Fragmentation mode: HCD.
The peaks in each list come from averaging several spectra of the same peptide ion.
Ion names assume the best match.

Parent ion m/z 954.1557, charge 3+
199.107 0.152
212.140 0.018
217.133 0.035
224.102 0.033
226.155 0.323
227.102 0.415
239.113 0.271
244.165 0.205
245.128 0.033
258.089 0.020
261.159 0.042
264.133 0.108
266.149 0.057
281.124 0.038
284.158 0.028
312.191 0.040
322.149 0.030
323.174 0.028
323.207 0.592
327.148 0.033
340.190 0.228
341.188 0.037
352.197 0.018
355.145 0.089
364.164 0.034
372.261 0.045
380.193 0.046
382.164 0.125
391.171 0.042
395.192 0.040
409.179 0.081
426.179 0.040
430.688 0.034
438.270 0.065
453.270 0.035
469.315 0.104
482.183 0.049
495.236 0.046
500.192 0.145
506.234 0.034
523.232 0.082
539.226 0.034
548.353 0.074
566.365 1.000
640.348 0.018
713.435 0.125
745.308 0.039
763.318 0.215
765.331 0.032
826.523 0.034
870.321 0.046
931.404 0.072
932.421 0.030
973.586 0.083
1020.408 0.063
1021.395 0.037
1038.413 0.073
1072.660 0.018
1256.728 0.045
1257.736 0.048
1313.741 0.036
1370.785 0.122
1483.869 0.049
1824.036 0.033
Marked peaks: 244.17 -> y2 +PK; 372.26 -> y3 +K; 469.32 -> y4 +P; 566.37 -> y5 +P; 713.44 -> y6 +F; 826.52 -> y7 +L; 973.59 -> y8 +F; 1072.66 -> y9 +V; 1256.73 -> y11 +PS; 1370.79 -> y13 +GG; 1483.87 -> y14 +L; 239.11 -> b2 +TH; 500.19 -> b4 +TC(cam); 870.32 -> b7 +P(ox)PC(cam); 1038.41 -> b9 +PA; 226.16 -> y2-H2O; 322.15 -> b3-H2O; 482.18 -> b4-H2O; 1020.41 -> b9-H2O; 199.11 -> internal PE-CO; 217.13 -> internal FP-CO; 227.10 -> internal PE; 245.13 -> internal FP; 258.09 -> internal PC(cam); 261.16 -> internal FL; 266.15 -> internal PAP; 284.16 -> internal PSV; 323.21 -> internal PPK; 340.19 -> internal PEL; 341.19 -> internal GPSV; 355.15 -> internal PC(cam)P; 395.19 -> internal PAPE; 426.18 -> internal PC(cam)PA; 453.27 -> internal PELL; 523.23 -> internal PC(cam)PAP; 539.23 -> internal P(ox)PC(cam)PA; 1021.40 -> b9-H2O M+1; 1257.74 -> y11 M+1
Top candidate: THTC(cam)P(ox)PC(cam)PAPELLGGPSVFLFPPKPK (low); alternatively THTC(cam)PP(ox)C(cam)PAPELLGGPSVFLFPPKPK (low)
Localization is not certain.